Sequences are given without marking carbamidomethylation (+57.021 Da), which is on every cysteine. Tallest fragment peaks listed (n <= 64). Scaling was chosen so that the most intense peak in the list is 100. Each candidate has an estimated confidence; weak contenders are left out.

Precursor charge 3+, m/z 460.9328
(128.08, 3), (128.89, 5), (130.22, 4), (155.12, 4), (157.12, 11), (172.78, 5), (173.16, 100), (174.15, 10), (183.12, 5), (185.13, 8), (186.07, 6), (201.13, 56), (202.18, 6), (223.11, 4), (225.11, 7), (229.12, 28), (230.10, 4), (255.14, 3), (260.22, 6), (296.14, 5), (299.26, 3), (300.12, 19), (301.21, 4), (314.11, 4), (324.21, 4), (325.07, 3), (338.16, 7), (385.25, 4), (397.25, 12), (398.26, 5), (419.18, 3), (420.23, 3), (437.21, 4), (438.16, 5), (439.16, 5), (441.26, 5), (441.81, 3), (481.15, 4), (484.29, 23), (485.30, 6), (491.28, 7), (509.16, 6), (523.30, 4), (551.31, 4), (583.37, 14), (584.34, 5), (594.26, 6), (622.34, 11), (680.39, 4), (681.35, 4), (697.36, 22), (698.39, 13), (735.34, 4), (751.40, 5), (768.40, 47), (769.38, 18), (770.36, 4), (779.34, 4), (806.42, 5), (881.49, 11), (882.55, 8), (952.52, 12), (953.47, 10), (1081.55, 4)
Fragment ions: y2 (260.22); y3 (397.25); y4 (484.29); y5 (583.37); y6 (697.36); y7 (768.40); y8 (881.49); y8²⁺ (441.26); y9 (952.52); y10 (1081.55); b2 (201.13); b3 (300.12); y6-NH3 (680.39); y7-NH3 (751.40); b2-H2O (183.12); a2 (173.16); y4+i (485.30); y5+i (584.34); y7+i (769.38); y8+i (882.55); y9+i (953.47)
Interpretation: SLVEALANVSHIK (99%)
Calculated mass: 1379.7773 Da
Bond coverage: 10 of 12
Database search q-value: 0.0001
Protein match: DUF561 domain-containing protein (Tery_4571, Q10W27)
Position in protein: 234-246

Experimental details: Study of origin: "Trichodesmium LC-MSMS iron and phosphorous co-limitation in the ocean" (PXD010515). The biological material was derived from Trichodesmium erythraeum IMS101. Sample details: strain: IMS101. Enzymatic digestion was performed using trypsin. Spectrometer: Orbitrap Fusion. MS2 resolution: low (0.5 m/z tolerance).